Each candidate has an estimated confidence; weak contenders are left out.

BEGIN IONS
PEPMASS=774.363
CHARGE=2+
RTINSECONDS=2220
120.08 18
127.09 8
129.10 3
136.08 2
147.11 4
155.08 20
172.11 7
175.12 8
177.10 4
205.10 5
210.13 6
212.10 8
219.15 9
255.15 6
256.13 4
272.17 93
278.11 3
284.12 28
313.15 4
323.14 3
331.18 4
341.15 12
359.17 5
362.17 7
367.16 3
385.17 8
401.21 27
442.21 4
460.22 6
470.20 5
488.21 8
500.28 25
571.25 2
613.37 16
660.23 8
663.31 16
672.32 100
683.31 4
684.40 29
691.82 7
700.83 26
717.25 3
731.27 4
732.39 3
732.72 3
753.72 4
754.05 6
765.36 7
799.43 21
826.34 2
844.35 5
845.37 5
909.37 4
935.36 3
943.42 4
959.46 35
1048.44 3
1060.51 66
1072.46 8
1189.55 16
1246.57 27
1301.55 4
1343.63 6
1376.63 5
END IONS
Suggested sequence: FGPGETC[+57.0215]DAIVEPR
Confidence in the match: almost certain, 99%
Calculated mass: 1546.7086 Da
Matched intensity: 85%
Protein: Copper resistance protein A, multi-copper oxidase (copA, Q0JZ57)
Observed mass: 1546.711 Da
Residues whose order the peaks leave open: none
Fragment annotation:
- 120.08: imm. F
- 127.09: int GP-CO
- 155.08: int GP
- 175.12: y1+
- 177.10: a2+
- 205.10: b2+
- 212.10: int GPG
- 255.15: y2-NH3+
- 272.17: y2+
- 284.12: int PGE
- 331.18: a4+
- 341.15: int GPGE
- 359.17: b4+
- 385.17: int PGET
- 401.21: y3+
- 460.22: a5+
- 470.20: b5-H2O+
- 488.21: b5+
- 500.28: y4+
- 571.25: b6-H2O+
- 613.37: y5+
- 660.23: int PGETC[+57.0215]D
- 663.31: y12-H2O++
- 672.32: y12++
- 684.40: y6+
- 691.82: y13-H2O++
- 700.83: y13++
- 765.36: precursor-H2O++
- 799.43: y7+
- 935.36: b9+
- 959.46: y8+
- 1048.44: b10+
- 1060.51: y9+
- 1189.55: y10+
- 1246.57: y11+
- 1343.63: y12+

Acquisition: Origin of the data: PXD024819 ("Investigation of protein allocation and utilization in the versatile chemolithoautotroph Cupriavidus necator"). Source organism: Cupriavidus necator H16. Bead-beating lysis in urea/TEAB, DTT reduction, chloroacetamide alkylation, Lys-C and trypsin digestion, SPE cleanup; nanoLC C18 (50 cm) 90 min gradient on Q Exactive HF, data-dependent top-8 acquisition, label-free. Conditions of this sample: strain: H16 (DSM 428); genome: GCA_000009285.2; material: whole cells; setting: chemostat steady state; medium: minimal medium, ammonium limitation (fructose carbon source); dilution rate: 0.25 per hour. The digest was prepared with trypsin. Fragmentation by HCD; spectra measured on Q Exactive HF.